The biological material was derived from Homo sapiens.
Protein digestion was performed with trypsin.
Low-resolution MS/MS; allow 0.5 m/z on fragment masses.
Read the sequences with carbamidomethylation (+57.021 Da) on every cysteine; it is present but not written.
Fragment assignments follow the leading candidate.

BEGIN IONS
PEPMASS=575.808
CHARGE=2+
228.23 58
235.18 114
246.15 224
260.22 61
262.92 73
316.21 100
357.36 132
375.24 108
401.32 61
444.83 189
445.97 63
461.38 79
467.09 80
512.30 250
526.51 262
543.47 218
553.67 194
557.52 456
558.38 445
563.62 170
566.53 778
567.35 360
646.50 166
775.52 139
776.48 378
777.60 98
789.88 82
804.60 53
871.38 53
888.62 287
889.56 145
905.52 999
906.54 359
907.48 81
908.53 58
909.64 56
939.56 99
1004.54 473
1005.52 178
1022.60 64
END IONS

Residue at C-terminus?
Lysine, K.

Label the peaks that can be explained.
y2 (246.15), y3 (375.24), y5 (646.50), y6 (775.52), y7 (888.62), y8^2 (526.51), b6 (776.48), b7 (905.52), b8 (1004.54), y2-18 (228.23), y3-18 (357.36), a2 (235.18), parent-18^2 (566.53), b6 13C (777.60), y7 13C (889.56), b7 13C (906.54), b8 13C (1005.52)

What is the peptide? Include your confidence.
1. VYIERDEVK: near certain

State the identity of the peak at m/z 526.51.
The ion y8^2 accounts for m/z 526.51: the last 8 residues (YIERDEVK), charge 2+.

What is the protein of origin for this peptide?
Histone-lysine N-methyltransferase 2D (KMT2D, O14686), residues 5155 to 5163.

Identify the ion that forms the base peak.
The peak at m/z 905.52 is assigned to b7, which represents the first 7 residues (VYIERDE), charge 1+.

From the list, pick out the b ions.
b6, b7 and b8.